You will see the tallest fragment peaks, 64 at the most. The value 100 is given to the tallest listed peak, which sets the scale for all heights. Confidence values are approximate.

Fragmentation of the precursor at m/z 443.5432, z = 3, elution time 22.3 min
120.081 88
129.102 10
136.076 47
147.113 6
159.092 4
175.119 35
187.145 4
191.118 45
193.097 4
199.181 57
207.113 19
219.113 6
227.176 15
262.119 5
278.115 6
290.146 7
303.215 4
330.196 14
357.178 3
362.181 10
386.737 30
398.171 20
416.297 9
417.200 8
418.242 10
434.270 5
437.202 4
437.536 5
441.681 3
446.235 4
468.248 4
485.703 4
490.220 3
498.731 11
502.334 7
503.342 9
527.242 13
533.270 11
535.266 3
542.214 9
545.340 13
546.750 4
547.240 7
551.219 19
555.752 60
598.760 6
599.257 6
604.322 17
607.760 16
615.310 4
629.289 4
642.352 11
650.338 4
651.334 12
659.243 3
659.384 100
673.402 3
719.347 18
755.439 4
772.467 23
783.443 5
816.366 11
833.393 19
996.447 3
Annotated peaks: y1 +R (175.119); y2 +D (290.146); y3 +K (418.242); y4 +W (604.322); y5 +D (719.347); y6 +N (833.393); y6++ (417.200); y7 +Y (996.447); y7++ (498.731); y8++ +G (527.242); y9++ +G (555.752); y10++ +F (629.289); b2 +AF (219.113); y6-NH3 (816.366); y7-NH3++ (490.220); y9-H2O++ (546.750); y9-NH3++ (547.240); a2 (191.118); prec-H2O+++ (437.536); int(FGG) (262.119); int(YN) (278.115); Imm-F (120.081); Imm-Y (136.076); Imm-W (159.092)
Best match: AFGGYNDWKDR - 90%
Mods: none
Elemental formula: C60H81N17O18
Calculated mass: 1327.5945 Da
Precursor mass error: +9.9 ppm
Bonds covered: 10 of 10
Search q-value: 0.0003
Source protein: Xylose isomerase domain-containing protein TIM barrel (Celly_1663, F0RAT1)
Location: 257-267
Protein's organism: Cellulophaga lytica
Measured neutral mass: 1327.608 Da
Cleavage: one end was not made by the enzyme
Order not shown by the fragments: none

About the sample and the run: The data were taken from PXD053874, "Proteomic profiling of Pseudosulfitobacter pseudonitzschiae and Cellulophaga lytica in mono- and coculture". The study covers Cellulophaga lytica and Pseudosulfitobacter pseudonitzschiae. Recorded for this sample: material: cells from agar colonies; medium: RMAR agar (1.2% agar). Protease used: trypsin. Instrument used: Orbitrap Exploris 480. Fragmentation used: HCD.